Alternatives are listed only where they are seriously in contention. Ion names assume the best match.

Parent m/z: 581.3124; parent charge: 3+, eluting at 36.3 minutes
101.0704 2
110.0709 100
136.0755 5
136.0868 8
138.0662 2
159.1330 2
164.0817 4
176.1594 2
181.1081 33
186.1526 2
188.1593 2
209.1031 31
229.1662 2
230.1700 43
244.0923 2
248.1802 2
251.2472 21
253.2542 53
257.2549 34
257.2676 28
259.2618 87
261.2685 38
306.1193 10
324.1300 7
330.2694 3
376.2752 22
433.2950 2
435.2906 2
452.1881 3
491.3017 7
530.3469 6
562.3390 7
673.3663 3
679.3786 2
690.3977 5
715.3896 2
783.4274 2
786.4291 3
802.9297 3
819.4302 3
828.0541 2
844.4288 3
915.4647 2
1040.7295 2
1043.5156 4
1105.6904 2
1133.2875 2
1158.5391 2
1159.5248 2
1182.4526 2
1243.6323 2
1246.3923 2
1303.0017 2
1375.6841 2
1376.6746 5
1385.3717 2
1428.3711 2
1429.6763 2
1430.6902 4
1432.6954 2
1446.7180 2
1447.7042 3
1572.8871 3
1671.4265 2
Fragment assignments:
| m/z | ion |
|---|---|
| 110.0709 | imm. H |
| 230.1700 | whole tag |
| 181.1081 | a2+ |
| 209.1031 | b2+ |
| 376.2752 | y1+ |
| 306.1193 | b3-H2O+ |
| 324.1300 | b3+ |
| 491.3017 | y2+ |
| 562.3390 | y3+ |
| 690.3977 | y4+ |
| 802.9297 | y10++ |
| 673.3663 | y4-NH3+ |
| 452.1881 | b4+ |
| 715.3896 | DQNK[+229.1629] internal |
| 101.0704 | imm. Q |
Rank 1: HADQNK[+229.1629]EQADK[+229.1629] (prob. 99%)
Chemical formula: C67[13C]8H122N20[15N]2O25
Precursor mass error: -0.4 ppm
Cleavages seen: 8 of 10
Order taken from the database: N5-E7

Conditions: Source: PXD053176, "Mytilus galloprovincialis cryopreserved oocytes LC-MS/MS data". Sampled organism(s): Mytilus galloprovincialis. Recorded for this sample: material: oocytes; multiplexed conditions: seawater control, DMSO 1.5 M, ethylene glycol 1.5 M, each cryoprotectant with flash freezing or monitored slow freezing; fraction: 1. Protease used: trypsin. Run on LTQ Orbitrap Elite.